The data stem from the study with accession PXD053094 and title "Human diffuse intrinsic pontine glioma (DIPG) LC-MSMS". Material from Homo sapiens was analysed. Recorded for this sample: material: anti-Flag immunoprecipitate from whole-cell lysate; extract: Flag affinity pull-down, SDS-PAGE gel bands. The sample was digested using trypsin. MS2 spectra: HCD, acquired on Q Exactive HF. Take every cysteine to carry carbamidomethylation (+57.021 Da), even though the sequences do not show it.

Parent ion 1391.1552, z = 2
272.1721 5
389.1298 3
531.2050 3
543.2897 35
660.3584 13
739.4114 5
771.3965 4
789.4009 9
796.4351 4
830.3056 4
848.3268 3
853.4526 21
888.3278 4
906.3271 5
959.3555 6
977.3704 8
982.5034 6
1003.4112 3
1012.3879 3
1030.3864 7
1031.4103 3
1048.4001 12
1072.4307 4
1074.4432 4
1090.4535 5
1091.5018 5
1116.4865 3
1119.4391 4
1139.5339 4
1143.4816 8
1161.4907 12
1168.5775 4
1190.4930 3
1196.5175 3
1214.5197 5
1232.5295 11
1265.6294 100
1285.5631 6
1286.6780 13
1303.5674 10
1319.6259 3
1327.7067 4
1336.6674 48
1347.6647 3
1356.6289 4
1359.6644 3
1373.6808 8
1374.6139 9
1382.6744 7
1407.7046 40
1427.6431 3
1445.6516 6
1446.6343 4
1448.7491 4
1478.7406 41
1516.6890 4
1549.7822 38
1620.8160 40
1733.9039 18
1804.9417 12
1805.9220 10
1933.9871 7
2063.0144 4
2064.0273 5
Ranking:
1) AASGEDSTEEALAAAAAPWEGGPVPGVDR, confident
Mods: none | Formula: C118H181N33O45 | Calculated monoisotopic mass: 2780.2889 Da | Share of listed intensity explained: 79% | Protein match: WASH complex subunit 2A (WASHC2A, Q641Q2) | Protein positions: 1085-1113 | Measured neutral mass: 2780.296 Da
Fragment ions:
m/z 389.1298: int(SGED)
m/z 531.2050: b6
m/z 543.2897: y5
m/z 739.4114: y7
m/z 796.4351: y8
m/z 848.3268: b9
m/z 853.4526: y9
m/z 959.3555: b10-H2O
m/z 977.3704: b10
m/z 982.5034: y10
m/z 1030.3864: b11-H2O
m/z 1048.4001: b11
m/z 1143.4816: b12-H2O
m/z 1161.4907: b12
m/z 1168.5775: y11
m/z 1214.5197: b13-H2O
m/z 1232.5295: b13
m/z 1265.6294: y12
m/z 1285.5631: b14-H2O
m/z 1303.5674: b14
m/z 1319.6259: y13-NH3
m/z 1336.6674: y13
m/z 1374.6139: b15
m/z 1407.7046: y14
m/z 1427.6431: b16-H2O
m/z 1445.6516: b16
m/z 1478.7406: y15
m/z 1516.6890: b17
m/z 1549.7822: y16
m/z 1620.8160: y17
m/z 1733.9039: y18
m/z 1804.9417: y19
m/z 1933.9871: y20
m/z 2063.0144: y21
m/z 2064.0273: y21+i